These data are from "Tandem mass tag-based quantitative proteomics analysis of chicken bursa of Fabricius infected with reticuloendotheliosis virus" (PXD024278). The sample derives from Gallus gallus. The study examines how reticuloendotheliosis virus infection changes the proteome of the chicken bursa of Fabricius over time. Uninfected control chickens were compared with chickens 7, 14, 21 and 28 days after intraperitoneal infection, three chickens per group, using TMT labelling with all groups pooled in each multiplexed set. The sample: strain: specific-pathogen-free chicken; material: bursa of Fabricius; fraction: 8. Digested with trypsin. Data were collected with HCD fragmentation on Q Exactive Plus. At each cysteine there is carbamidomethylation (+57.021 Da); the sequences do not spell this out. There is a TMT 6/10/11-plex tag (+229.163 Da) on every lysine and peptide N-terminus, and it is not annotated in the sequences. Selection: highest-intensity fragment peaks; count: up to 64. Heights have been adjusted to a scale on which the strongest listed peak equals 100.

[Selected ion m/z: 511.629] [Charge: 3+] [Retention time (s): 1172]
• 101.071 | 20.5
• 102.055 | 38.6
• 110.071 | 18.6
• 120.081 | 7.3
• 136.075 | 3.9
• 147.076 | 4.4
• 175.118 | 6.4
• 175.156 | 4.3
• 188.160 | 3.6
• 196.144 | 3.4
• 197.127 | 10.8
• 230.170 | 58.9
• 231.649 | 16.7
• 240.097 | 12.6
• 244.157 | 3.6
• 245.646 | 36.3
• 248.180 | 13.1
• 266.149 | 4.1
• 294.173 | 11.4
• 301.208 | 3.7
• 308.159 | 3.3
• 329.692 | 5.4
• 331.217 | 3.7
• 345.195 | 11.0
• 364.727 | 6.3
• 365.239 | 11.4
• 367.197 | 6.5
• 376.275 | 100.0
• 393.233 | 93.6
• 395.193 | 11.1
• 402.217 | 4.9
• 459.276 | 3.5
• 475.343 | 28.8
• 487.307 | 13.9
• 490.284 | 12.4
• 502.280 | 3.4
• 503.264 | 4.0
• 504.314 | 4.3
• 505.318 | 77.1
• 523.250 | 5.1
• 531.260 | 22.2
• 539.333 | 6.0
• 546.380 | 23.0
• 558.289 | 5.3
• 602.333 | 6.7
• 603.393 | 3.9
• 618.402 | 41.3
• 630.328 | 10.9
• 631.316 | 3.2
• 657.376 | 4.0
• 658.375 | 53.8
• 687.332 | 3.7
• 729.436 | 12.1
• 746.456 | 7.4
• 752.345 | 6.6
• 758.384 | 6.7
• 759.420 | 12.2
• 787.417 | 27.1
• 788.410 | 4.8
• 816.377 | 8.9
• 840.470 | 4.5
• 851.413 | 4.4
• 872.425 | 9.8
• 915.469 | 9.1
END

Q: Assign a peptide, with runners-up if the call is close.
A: YPPAEQLEK (99%)

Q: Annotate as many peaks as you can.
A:
immonium Q 101.071
immonium E 102.055
immonium Y 136.075
cleaved tag 230.170
y2-H2O++ 244.157
int. PPA 266.149
y4-H2O++ 364.727
a1+ 365.239
y1+ 376.275
b1+ 393.233
int. PPAE 395.193
y2-H2O+ 487.307
b2+ 490.284
y2+ 505.318
int. PPAEQ 523.250
y3+ 618.402
b4+ 658.375
y4-NH3+ 729.436
y4+ 746.456
a5+ 759.420
b5+ 787.417
b6+ 915.469

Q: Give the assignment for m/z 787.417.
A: The ion at m/z 787.417 is b5+, corresponding to the first 5 residues (YPPAE), charge 1+.